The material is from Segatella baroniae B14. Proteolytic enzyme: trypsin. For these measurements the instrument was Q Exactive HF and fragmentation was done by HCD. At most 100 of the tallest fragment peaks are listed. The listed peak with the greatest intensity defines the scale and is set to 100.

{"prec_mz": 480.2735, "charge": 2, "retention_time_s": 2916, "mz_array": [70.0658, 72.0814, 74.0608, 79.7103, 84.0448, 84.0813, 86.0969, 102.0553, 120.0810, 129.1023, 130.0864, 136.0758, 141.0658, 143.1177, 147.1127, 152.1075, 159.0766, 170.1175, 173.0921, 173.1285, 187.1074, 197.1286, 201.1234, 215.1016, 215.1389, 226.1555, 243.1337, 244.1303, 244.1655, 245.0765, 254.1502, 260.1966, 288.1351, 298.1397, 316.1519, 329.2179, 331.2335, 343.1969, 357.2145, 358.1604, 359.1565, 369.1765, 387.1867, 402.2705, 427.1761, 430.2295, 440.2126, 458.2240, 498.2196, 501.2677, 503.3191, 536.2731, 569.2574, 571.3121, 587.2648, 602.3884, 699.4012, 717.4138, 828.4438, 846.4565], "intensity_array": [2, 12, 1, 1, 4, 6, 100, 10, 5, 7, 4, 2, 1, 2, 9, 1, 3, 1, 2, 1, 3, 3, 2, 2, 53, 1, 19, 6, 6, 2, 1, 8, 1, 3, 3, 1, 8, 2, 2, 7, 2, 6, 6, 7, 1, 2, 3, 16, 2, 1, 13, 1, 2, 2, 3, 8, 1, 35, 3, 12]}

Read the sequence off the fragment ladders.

Since the precursor at m/z 480.2735 has charge 2+, its neutral mass is 958.532 Da.

y series read C-terminus first; origin at water plus a proton (19.018):
y1 147.1127: +128.0949 = K
y2 260.1966: +113.0839 = L/I
y3 331.2335: +71.0369 = A
y4 402.2705: +71.0370 = A
y5 503.3191: +101.0486 = T
y6 602.3884: +99.0693 = V
y7 717.4138: +115.0254 = D
y8 846.4565: +129.0427 = E
MH+ - last y ion: 113.08 = L/I

b ladder from the N-terminus, baseline proton = 1.007:
b2 243.1337: +242.1264 = a mass that would fit E + L/I, or K + N
b3 358.1604: +115.0267 = D

The peptide in the match is LEDVTAAIK, at 958.534 Da by calculation. The mass differences alone cannot distinguish L from I.

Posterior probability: 99%
Peak annotations:
mz,ion
72.0814,V immonium
74.0608,T immonium
84.0448,E-H2O immonium
84.0813,K-NH3 immonium
86.0969,L/I immonium
102.0553,E immonium
129.1023,y1-H2O
130.0864,y1-NH3
147.1127,y1
173.0921,internal-TA
173.1285,internal-VT-CO
187.1074,internal-DV-CO
201.1234,internal-VT
215.1016,internal-DV
215.1389,a2
243.1337,b2
244.1303,internal-TAA
245.0765,internal-ED
260.1966,y2
298.1397,internal-DVT-H2O
316.1519,internal-DVT
331.2335,y3
343.1969,internal-VTAA
357.2145,internal-TAAI
358.1604,b3
387.1867,internal-DVTA
402.2705,y4
503.3191,y5
602.3884,y6
699.4012,y7-H2O
717.4138,y7
828.4438,y8-H2O
846.4565,y8